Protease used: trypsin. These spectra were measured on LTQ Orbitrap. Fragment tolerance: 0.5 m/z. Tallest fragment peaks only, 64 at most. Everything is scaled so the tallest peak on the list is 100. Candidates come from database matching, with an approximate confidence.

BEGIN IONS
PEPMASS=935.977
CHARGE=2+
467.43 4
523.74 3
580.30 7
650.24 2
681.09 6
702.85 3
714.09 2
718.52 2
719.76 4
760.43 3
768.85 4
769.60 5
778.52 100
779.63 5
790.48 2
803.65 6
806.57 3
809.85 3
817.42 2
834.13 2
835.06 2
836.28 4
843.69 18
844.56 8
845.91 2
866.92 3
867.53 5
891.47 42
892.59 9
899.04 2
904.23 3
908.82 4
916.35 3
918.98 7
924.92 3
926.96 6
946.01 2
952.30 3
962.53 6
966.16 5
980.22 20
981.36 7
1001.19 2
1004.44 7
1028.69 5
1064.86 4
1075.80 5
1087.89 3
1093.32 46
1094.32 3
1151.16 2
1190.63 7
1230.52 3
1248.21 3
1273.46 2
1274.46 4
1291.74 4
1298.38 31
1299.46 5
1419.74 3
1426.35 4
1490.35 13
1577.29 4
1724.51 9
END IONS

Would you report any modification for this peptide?
Yes. Reportable: oxidation on M7.

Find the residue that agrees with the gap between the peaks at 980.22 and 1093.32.
The spacing comes out at 113.10. That corresponds to leucine or isoleucine (L/I), residue mass 113.08.

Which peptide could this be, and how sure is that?
LAMQEFM[+15.9949]ILPTGAASFK 95%

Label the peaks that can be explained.
ion	m/z
y14(2+) or y8	778.52
b9	1093.32
y9	891.47
y12	1298.38
b8	980.22
y15(2+)	843.69
b14	1490.35
b16	1724.51
y9 isotope	892.59
b8 isotope	981.36
y10	1004.44
y6	580.30
parent-H2O(2+)	926.96
y7	681.09
y12 isotope	1299.46
b11-NH3	1274.46
a8	952.30
b9 isotope	1094.32
b11-H2O	1273.46

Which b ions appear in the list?
b8, b9, b14 and b16.

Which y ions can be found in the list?
y6, y7, y9, y10, y12 and y15.

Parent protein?
Enolase (ENO1, Q42971), residues 169 to 185.